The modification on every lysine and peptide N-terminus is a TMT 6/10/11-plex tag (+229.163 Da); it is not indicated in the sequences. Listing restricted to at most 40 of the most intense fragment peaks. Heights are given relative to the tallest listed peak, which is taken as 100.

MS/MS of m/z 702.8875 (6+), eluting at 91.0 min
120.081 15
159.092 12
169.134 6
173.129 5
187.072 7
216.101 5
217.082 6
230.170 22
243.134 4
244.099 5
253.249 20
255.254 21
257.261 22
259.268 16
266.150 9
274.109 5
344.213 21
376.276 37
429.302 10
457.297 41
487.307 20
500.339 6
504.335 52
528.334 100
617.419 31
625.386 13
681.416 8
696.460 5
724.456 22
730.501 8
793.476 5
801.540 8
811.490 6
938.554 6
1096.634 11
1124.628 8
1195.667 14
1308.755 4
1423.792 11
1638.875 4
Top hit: NLAPVSEGGGEPPKESLGWAIDTNFGSLEALIQK (prob. 90%)
Monoisotopic mass: 4211.2723 Da; Precursor mass error: +2.1 ppm; Bonds covered: 11 of 33; Residues the ladder does not order: E7-E29
Fragment assignments: 376.28 y1 | 504.34 y2 | 617.42 y3 | 730.50 y4 | 801.54 y5 | 344.21 b1 | 457.30 b2 | 528.33 b3 | 625.39 b4 | 724.46 b5 | 811.49 b6 | 487.31 y2-NH3 | 793.48 b6-H2O | 429.30 a2 | 500.34 a3 | 696.46 a5 | 187.07 EG internal | 217.08 SE internal | 243.13 LE internal | 681.42 EPPK internal | 120.08 immonium F | 159.09 immonium W | 230.17 tag ion

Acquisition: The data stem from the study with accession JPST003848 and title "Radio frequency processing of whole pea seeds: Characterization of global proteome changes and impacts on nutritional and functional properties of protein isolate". Sample organism: Lathyrus oleraceus subsp. oleraceus. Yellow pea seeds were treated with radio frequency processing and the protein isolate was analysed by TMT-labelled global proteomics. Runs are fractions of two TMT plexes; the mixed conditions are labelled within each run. The digest was prepared with trypsin. Mass spectrometer: Q Exactive.